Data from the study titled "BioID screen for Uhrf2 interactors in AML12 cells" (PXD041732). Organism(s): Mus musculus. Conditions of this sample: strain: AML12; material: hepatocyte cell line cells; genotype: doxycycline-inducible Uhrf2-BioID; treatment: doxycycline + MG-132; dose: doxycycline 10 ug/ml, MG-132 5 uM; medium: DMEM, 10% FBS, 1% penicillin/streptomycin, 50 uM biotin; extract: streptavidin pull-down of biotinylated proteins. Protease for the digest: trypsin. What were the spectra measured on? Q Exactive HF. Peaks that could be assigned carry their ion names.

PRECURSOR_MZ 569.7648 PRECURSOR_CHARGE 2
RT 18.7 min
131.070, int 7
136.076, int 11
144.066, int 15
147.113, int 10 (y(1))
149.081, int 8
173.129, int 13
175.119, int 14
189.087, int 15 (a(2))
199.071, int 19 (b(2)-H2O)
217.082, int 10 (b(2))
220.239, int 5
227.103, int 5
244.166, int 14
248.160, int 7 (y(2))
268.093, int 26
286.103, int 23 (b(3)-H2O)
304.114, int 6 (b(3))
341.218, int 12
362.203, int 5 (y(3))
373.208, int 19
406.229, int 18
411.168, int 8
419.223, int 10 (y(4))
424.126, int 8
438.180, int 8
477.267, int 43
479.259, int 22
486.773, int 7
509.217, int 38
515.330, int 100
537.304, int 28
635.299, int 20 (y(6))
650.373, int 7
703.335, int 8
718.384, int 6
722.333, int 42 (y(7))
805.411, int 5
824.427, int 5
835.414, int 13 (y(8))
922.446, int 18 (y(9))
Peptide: DTSLSSEGNTK, 99%
Modifications: none
Molecular formula: C44H75N13O22
Precursor mass error: +0.1 ppm
Matched intensity: 30%
Backbone bonds with an ion: 8 of 10
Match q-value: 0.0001
From protein: Transcription factor 20 (Tcf20, Q9EPQ8)
Organism: Mus musculus
Order taken from the database: D1-T2, S6-E7